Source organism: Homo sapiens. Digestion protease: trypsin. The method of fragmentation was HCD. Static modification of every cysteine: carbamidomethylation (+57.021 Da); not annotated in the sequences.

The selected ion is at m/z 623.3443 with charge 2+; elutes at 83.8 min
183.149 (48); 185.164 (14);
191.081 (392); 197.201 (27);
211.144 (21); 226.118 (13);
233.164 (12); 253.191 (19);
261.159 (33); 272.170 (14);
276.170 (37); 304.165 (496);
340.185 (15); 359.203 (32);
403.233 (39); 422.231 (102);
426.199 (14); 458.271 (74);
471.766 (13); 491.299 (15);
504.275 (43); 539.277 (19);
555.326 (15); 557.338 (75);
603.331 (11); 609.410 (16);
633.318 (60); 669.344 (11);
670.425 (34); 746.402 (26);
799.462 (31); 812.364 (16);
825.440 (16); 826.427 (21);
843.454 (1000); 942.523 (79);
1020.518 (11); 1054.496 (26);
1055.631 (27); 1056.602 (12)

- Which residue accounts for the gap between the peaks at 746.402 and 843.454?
  The spacing comes out at 97.052. That corresponds to proline (P), residue mass 97.053.

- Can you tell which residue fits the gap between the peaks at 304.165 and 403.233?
  For a gap of 99.068, the match is valine (V), with residue mass 99.068.

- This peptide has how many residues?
  Residue count: 10.

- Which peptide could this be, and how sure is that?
  (+43.01)-FLVPIESIER
Match confidence: 99%
Competing matches: none

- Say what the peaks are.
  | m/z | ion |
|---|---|
| 183.149 | int(PI-28) |
| 191.081 | b1 |
| 211.144 | int(PI) |
| 276.170 | a2 |
| 304.165 | b2 |
| 340.185 | int(PIE) |
| 403.233 | b3 |
| 422.231 | y7^2+ |
| 471.766 | y8^2+ |
| 504.275 | y4 |
| 633.318 | y5 |
| 669.344 | int(PIESIE) |
| 746.402 | y6 |
| 825.440 | y7-18 |
| 826.427 | y7-17 |
| 843.454 | y7 |
| 942.523 | b8 |